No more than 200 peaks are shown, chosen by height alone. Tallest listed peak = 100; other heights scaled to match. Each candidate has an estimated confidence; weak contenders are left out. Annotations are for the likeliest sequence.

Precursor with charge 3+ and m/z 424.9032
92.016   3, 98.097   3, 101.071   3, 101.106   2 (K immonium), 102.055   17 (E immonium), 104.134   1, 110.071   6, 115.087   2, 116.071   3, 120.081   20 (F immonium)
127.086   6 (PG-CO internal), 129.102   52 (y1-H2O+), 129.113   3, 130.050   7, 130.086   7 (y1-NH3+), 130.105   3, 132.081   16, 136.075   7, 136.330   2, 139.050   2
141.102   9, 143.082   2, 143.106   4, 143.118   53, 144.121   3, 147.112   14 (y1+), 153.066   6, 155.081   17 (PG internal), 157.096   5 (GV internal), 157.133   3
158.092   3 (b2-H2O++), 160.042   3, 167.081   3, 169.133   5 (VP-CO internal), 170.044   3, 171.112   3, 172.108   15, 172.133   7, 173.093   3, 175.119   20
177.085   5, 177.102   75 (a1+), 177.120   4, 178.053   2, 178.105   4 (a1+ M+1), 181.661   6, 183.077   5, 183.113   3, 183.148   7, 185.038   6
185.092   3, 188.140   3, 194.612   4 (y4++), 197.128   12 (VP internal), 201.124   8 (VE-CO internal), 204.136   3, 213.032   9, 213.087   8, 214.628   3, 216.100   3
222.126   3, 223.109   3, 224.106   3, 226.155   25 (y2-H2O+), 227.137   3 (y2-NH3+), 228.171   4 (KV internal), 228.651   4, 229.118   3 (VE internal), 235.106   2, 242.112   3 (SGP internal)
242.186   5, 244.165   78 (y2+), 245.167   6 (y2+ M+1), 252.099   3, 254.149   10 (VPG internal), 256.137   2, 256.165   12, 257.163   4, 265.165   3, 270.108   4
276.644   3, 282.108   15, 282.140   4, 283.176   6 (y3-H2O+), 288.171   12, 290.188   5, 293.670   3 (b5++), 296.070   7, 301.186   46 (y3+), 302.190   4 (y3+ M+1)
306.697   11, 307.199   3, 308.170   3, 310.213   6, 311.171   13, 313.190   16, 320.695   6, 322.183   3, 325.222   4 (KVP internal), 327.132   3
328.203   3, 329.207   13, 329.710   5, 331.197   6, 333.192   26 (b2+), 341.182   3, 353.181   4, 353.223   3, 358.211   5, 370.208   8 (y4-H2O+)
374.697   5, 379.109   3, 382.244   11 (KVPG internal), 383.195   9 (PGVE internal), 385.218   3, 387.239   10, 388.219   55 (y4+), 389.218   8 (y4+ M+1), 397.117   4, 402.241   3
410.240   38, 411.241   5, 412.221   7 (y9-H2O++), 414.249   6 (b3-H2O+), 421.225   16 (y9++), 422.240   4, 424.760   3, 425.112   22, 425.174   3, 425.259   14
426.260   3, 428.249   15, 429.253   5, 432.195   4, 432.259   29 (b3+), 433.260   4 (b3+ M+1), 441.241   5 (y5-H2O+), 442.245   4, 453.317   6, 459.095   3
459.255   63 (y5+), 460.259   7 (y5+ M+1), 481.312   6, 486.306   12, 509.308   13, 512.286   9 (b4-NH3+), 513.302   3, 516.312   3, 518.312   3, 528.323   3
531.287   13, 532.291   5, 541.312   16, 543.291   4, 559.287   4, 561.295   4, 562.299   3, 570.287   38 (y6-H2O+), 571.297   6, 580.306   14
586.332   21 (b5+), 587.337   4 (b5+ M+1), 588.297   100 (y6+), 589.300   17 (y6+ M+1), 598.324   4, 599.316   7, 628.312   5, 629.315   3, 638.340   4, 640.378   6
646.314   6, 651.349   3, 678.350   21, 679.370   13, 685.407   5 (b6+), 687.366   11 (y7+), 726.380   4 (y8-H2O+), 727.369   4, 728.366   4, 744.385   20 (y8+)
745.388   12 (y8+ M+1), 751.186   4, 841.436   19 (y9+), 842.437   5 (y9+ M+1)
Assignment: (cam)-FKVPGVEASGPK
Assignment confidence: possible
Other contenders: FK(cam)VPGVEASGPK (unlikely)

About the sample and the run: The sample originates from Mus musculus. Experimental condition: material: keratinocytes; genotype: Cre-inducible TurboID-MAP3K1 transgenic. Proteins were cut into peptides with trypsin. Measured on Orbitrap Eclipse (HCD).